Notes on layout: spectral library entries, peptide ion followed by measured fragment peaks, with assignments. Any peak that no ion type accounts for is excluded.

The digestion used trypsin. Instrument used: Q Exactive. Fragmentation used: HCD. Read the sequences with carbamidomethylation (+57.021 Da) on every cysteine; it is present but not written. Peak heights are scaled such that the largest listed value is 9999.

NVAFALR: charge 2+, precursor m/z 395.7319
72.081 = 4477 Imm-V
86.097 = 407 Imm-L/I
87.056 = 561 a1
120.081 = 1034 Imm-F
143.118 = 1075 internal VA-CO
158.092 = 143 y1-NH3
171.112 = 608 internal VA
175.119 = 1471 y1
186.123 = 9999 a2
191.118 = 230 internal AF-CO
197.092 = 123 b2-NH3
214.118 = 2254 b2
219.113 = 432 internal AF
268.130 = 103 b3-NH3
271.176 = 373 y2-NH3
285.155 = 368 b3
288.203 = 568 y2
290.148 = 400 internal AFA
342.212 = 294 y3-NH3
359.239 = 1395 y3
506.308 = 2285 y4
577.344 = 6996 y5
676.414 = 103 y6
Conf.: near certain

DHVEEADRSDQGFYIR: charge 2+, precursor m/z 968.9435
175.119 = 3051 y1
253.093 = 337 b2
352.161 = 903 b3
571.289 = 1027 y9²⁺
610.244 = 379 b5
664.322 = 435 y11²⁺
681.278 = 290 b6
728.841 = 1000 y12²⁺
783.406 = 4814 y6
796.297 = 1390 b7
902.914 = 766 y15-NH3²⁺
911.429 = 9999 y15²⁺
959.942 = 2589 precursor-H2O²⁺
960.433 = 6061 precursor-NH3²⁺
1039.434 = 287 b9
1141.568 = 1258 y9
1154.463 = 3394 b10
1762.773 = 738 b15
Conf.: near certain

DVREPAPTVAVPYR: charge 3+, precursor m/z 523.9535
136.076 = 1290 Imm-Y
143.118 = 1763 internal VA-CO
169.133 = 867 internal VP-CO
171.113 = 2066 internal VA
173.128 = 757 internal TV-CO
175.119 = 3759 y1
181.097 = 1398 internal PT-H2O
187.108 = 1291 a2
197.128 = 819 internal VP
199.107 = 1106 internal PT
201.123 = 1981 internal TV
218.120 = 926 y3²⁺
299.150 = 814 b5²⁺
383.198 = 1416 b7²⁺
418.208 = 1432 y3-NH3
424.716 = 1600 b8-H2O²⁺
433.721 = 1286 b8²⁺
435.234 = 8691 y3
451.758 = 1872 y8²⁺
474.251 = 1752 b9-H2O²⁺
500.241 = 1215 b4
509.770 = 1115 b10-H2O²⁺
517.950 = 1081 precursor-H2O³⁺
534.304 = 4148 y4
605.340 = 9999 y5
640.343 = 2236 a6
668.336 = 9462 b6
704.408 = 3737 y6
805.454 = 2551 y7
848.427 = 2832 b8-H2O
866.437 = 2463 b8
884.499 = 818 y8-H2O
902.504 = 1032 y8
Conf.: very likely

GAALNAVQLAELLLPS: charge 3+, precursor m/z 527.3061
129.066 = 894 b2
185.092 = 327 y2-H2O
185.128 = 258 internal AL
200.103 = 1005 b3
201.087 = 255 internal AE
203.102 = 9999 y2
211.144 = 177 internal LP
227.175 = 251 internal LL
228.134 = 186 internal LN
242.150 = 238 internal QL
243.133 = 381 internal EL
285.191 = 219 a4
299.171 = 459 internal ALN
313.187 = 320 b4
314.171 = 619 internal LAE
316.187 = 414 y3
356.219 = 532 internal ELL
370.210 = 185 internal AALN
410.203 = 281 b5-NH3
427.258 = 864 internal LAEL
481.239 = 709 b6-NH3
498.266 = 720 b6
580.308 = 646 b7-NH3
597.334 = 667 b7
708.364 = 264 b8-NH3
725.396 = 537 b8
838.480 = 538 b9
909.512 = 362 b10
1021.538 = 231 b11-NH3
1038.553 = 973 b11
1134.613 = 198 b12-NH3
1151.644 = 395 b12
Conf.: near certain

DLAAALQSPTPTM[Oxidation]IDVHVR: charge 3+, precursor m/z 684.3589
143.081 = 1330 internal AA
157.133 = 2542 internal LA-CO
175.119 = 4010 y1
185.091 = 1085 internal SP
185.128 = 1986 internal LA
198.087 = 1067 internal QS-H2O
201.123 = 9999 a2
214.118 = 1994 internal AAA
216.098 = 1710 internal QS
229.118 = 7875 b2
242.150 = 2202 internal LQ
300.155 = 6603 b3
329.184 = 1082 internal LQS
371.192 = 3992 b4
411.246 = 1584 y3
442.230 = 3794 b5
510.315 = 2105 y4
542.285 = 7578 y9²⁺
625.341 = 1492 y5
632.331 = 1335 y11-H2O²⁺
641.336 = 4799 y11²⁺
675.848 = 1689 y12-H2O²⁺
738.432 = 1280 y6
739.875 = 1734 y13-H2O²⁺
740.369 = 3104 y13-NH3²⁺
805.428 = 1123 y14²⁺
885.460 = 1217 y7
986.506 = 1195 y8
1019.563 = 1683 y9-CH4SO
1083.560 = 5089 y9
1217.664 = 1518 y11-CH4SO
1281.660 = 3460 y11
1368.694 = 1548 y12
Conf.: near certain